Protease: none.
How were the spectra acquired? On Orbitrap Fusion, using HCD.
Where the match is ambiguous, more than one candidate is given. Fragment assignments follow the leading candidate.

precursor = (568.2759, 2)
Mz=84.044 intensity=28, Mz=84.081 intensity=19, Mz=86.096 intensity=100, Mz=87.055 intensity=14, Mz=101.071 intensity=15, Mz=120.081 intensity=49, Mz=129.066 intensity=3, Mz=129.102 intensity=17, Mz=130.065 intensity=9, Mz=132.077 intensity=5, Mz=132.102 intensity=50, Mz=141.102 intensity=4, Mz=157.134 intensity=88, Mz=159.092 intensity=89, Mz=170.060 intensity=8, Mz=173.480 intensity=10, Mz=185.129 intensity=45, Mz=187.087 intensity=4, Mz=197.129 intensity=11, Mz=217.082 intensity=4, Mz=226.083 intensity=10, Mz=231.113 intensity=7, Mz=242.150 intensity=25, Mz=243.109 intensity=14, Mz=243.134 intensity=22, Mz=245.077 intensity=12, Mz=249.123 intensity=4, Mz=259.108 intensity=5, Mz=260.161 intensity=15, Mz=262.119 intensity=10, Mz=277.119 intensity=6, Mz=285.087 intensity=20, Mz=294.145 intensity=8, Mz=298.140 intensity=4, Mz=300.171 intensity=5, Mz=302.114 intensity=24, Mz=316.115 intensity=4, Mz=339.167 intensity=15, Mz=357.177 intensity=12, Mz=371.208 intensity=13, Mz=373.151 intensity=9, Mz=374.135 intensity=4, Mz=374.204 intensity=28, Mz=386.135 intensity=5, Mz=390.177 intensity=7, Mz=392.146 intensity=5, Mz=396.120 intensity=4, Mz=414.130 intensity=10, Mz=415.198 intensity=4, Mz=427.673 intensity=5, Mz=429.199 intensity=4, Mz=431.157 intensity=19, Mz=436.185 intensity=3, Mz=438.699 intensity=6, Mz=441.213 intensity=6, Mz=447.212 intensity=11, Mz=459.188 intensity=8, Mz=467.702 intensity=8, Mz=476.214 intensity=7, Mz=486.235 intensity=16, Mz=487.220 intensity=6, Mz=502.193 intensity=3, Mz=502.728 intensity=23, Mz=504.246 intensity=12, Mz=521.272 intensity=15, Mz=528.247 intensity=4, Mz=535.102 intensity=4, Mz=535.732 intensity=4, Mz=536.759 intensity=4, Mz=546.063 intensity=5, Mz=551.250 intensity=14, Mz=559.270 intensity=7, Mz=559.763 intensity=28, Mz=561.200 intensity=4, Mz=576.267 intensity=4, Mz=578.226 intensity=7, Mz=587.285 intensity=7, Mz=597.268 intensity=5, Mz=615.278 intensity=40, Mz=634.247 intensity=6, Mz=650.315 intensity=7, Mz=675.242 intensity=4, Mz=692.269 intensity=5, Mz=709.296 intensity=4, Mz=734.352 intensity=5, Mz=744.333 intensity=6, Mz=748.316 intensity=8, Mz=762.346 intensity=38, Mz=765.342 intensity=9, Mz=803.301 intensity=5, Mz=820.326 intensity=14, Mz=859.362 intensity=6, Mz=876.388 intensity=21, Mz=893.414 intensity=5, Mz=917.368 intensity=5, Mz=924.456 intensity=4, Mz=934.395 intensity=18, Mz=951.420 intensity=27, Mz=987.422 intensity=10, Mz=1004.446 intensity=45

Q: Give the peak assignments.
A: immonium E-H2O at 84.044 | immonium L/I at 86.096 | immonium N at 87.055 | immonium Q at 101.071 | immonium F at 120.081 | y1 at 132.102 | a2 at 157.134 | immonium W at 159.092 | b2 at 185.129 | int(DE-CO) at 217.082 | y2-H2O at 242.150 | int(NQ) at 243.109 | y2-NH3 at 243.134 | int(DE) at 245.077 | int(EF-CO) at 249.123 | int(EF-H2O) at 259.108 | y2 at 260.161 | int(FN) at 262.119 | int(EF) at 277.119 | int(LW) at 300.171 | int(WD) at 302.114 | y3-NH3 at 357.177 | b3 at 371.208 | int(DEF-H2O) at 374.135 | y3 at 374.204 | int(FNQ) at 390.177 | int(DEF) at 392.146 | int(LWD) at 415.198 | int(WDE) at 431.157 | b4 at 486.235 | y4-NH3 at 504.246 | y4 at 521.272 | p-H2O^2 at 559.270 | p-NH3^2 at 559.763 | int(WDEF) at 578.226 | a5 at 587.285 | b5-H2O at 597.268 | b5 at 615.278 | y5 at 650.315 | a6 at 734.352 | b6-H2O at 744.333 | y6-NH3 at 748.316 | b6 at 762.346 | y6 at 765.342 | b7-NH3 at 859.362 | b7 at 876.388 | y7-NH3 at 934.395 | y7 at 951.420 | b8-NH3 at 987.422 | b8 at 1004.446

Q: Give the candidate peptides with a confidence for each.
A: ALWDEFNQL (99%)

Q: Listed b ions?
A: b2, b3, b4, b5, b6, b7 and b8.

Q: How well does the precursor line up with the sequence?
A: Calculation gives m/z 568.2746, hence an error of +2.4 ppm.

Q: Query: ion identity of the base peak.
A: The signal at m/z 86.096 corresponds to immonium L/I, namely the immonium ion of leucine or isoleucine.